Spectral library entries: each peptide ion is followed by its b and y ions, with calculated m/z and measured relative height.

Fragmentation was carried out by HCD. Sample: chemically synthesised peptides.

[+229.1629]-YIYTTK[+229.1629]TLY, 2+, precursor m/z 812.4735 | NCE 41
393.234 9999 "b1"
506.318 5200 "b2"
614.871 1100 "b6^2"
665.395 600 "b7^2"
669.381 3601 "b3"
753.471 1400 "y4"
770.429 2300 "b4"
854.518 1500 "y5"
871.476 1100 "b5"
955.566 2099 "y6"
1118.630 1400 "y7"
1231.714 700 "y8"

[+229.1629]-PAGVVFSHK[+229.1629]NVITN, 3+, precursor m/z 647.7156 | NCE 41
133.061 1300 "y1"
234.108 1200 "y2"
398.260 800 "b2"
455.282 4499 "b3"
512.792 1100 "b8^2"
554.350 9999 "b4"
653.418 7797 "b5"
691.421 600 "b9^2"
748.443 1200 "b10^2"
797.977 200 "b11^2"
800.487 2199 "b6"
887.519 2199 "b7"
917.562 300 "y6"
1024.578 200 "b8"
1054.621 100 "y7"

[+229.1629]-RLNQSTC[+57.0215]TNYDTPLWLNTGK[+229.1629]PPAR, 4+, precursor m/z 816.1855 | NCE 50
175.119 7997 "y1"
193.639 1000 "b1^2"
246.156 500 "y2"
307.203 1700 "b3^2"
343.209 1600 "y3"
371.232 1200 "b4^2"
386.271 2700 "b1"
414.748 1899 "b5^2"
427.774 400 "y6^2"
440.262 9999 "y4"
465.272 1999 "b6^2"
499.355 900 "b2"
535.319 600 "y8^2"
545.287 3000 "b7^2"
591.861 700 "y9^2"
595.811 1600 "b8^2"
613.398 3200 "b3"
652.833 5000 "b9^2"
684.901 800 "y10^2"
734.364 700 "b10^2"
741.457 1400 "b4"
791.878 3300 "b11^2"
797.519 500 "y5"
828.489 700 "b5"
854.541 2099 "y6"
929.537 2600 "b6"
955.589 1700 "y7"
1069.632 3501 "y8"
1089.567 500 "b7"
1182.716 2400 "y9"
1304.658 900 "b9"
1368.795 1100 "y10"
1481.879 700 "y11"
1582.748 1100 "b11"

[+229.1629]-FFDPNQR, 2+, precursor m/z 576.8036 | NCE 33
175.119 800 "y1"
303.178 200 "y2"
377.239 600 "b1"
514.273 9999 "y4"
524.307 400 "b2"
639.334 5800 "b3"
776.369 100 "y6"
850.430 100 "b5"

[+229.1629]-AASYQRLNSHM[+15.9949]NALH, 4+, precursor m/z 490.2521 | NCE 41
156.077 9999 "y1"
269.161 1000 "y2"
301.207 700 "b1"
340.198 400 "y3"
372.244 1000 "b2"
453.244 1100 "b10^3"
453.753 1200 "b6^2"
459.276 1899 "b3"
502.256 500 "b11^3"
510.295 500 "b7^2"
540.270 400 "b12^3"
567.317 2500 "b8^2"
601.276 100 "y5"
610.833 3798 "b9^2"
622.340 700 "b4"
679.362 1500 "b10^2"
750.398 200 "b5"

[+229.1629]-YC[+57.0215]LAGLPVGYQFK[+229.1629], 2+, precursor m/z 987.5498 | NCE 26
376.276 2900 "y1"
393.234 1700 "b1"
523.344 1300 "y2"
553.264 1300 "b2"
651.403 1100 "y3"
666.348 1999 "b3"
737.385 2800 "b4"
794.407 2600 "b5"
814.466 600 "y4"
871.488 1999 "y5"
907.491 9398 "b6"
970.556 900 "y6"
1067.609 9999 "y7"
1103.612 1100 "b8"
1160.634 700 "b9"
1180.693 600 "y8"
1237.714 2199 "y9"
1308.751 1200 "y10"
1323.697 600 "b10"
1421.835 600 "y11"
1451.755 500 "b11"
1581.866 800 "y12"
1598.824 600 "b12"

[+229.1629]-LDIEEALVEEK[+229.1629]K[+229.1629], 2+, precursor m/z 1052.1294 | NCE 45
343.254 1800 "b1"
376.276 1700 "y1"
458.281 9999 "b2"
571.365 1300 "b3"
700.408 2700 "b4"
733.534 800 "y2"
829.450 3601 "b5"
862.576 600 "y3"
900.488 2800 "b6"
991.619 500 "y4"
1013.572 1100 "b7"
1090.687 400 "y5"
1112.640 400 "b8"
1203.771 200 "y6"
1241.683 200 "b9"
1274.808 300 "y7"

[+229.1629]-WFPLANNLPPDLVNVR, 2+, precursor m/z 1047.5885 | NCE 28
175.119 1200 "y1"
274.187 300 "y2"
388.230 700 "y3"
416.250 5600 "b1"
487.299 300 "y4"
563.318 9999 "b2"
600.383 7099 "y5"
660.371 300 "b3"
715.410 200 "y6"
766.433 800 "y14^2"
773.455 1200 "b4"
812.462 600 "y7"
839.967 1300 "y15^2"
844.492 1400 "b5"
909.515 7402 "y8"
958.535 800 "b6"
1022.599 1000 "y9"
1072.578 1500 "b7"
1136.642 800 "y10"
1185.662 4699 "b8"
1250.685 1200 "y11"
1321.722 900 "y12"
1434.806 300 "y13"
1494.794 1500 "b11"
1531.859 4699 "y14"
1678.927 1100 "y15"
1706.947 200 "b13"

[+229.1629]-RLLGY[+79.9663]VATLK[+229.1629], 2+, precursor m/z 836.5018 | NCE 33
376.276 9999 "y1"
386.271 7299 "b1"
489.360 3200 "y2"
499.355 3000 "b2"
590.407 2099 "y3"
612.439 5200 "b3"
661.445 1700 "y4"
669.461 900 "b4"
760.513 1100 "y5"
912.491 700 "b5"
1003.543 700 "y6"
1011.559 600 "b6"
1060.564 3501 "y7"
1082.596 800 "b7"
1173.648 2400 "y8"
1183.644 800 "b8"
1286.732 2700 "y9"
1296.728 1600 "b9"

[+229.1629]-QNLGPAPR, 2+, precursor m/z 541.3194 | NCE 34
175.119 5400 "y1"
272.172 2400 "y2"
343.209 300 "y3"
358.229 3401 "b1"
440.262 1300 "y4"
472.272 4399 "b2"
497.283 3300 "y5"
585.356 3300 "b3"
610.367 1800 "y6"
642.377 9999 "b4"
724.410 4499 "y7"
739.430 1200 "b5"
810.467 8900 "b6"
907.520 1200 "b7"

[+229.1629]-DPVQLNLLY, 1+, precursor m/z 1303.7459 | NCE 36
295.165 100 "y2"
345.197 9999 "b1"
442.250 2700 "b2"
541.318 4799 "b3"
669.377 9599 "b4"
782.461 3501 "b5"
896.504 7499 "b6"
1009.588 1899 "b7"
1122.672 500 "b8"